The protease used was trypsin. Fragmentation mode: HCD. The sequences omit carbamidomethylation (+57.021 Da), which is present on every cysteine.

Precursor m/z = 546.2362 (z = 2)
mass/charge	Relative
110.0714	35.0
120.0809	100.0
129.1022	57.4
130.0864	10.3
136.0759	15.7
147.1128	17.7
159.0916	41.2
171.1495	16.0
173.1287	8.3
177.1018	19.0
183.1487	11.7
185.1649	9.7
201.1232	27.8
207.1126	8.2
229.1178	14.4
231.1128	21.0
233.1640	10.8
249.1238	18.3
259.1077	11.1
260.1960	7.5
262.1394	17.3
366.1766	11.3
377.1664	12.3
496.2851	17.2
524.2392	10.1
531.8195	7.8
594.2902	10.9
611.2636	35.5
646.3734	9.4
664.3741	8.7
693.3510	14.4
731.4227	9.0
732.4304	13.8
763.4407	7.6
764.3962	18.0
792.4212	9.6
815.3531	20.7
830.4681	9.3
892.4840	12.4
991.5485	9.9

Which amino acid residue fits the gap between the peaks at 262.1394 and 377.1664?
A gap of 115.0270 fits aspartate (D), residue mass 115.0269.

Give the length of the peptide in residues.
Length: 9 residues.

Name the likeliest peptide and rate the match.
EFGFSFDDK
Confidence: near certain, 99%
Alternative assignments: nothing close

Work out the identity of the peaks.
120.0809 imm(F), 129.1022 y1-18, 130.0864 y1-17, 147.1128 y1, 249.1238 a2, 259.1077 b2-18, 262.1394 y2, 377.1664 y3, 524.2392 y4, 611.2636 y5, 815.3531 y7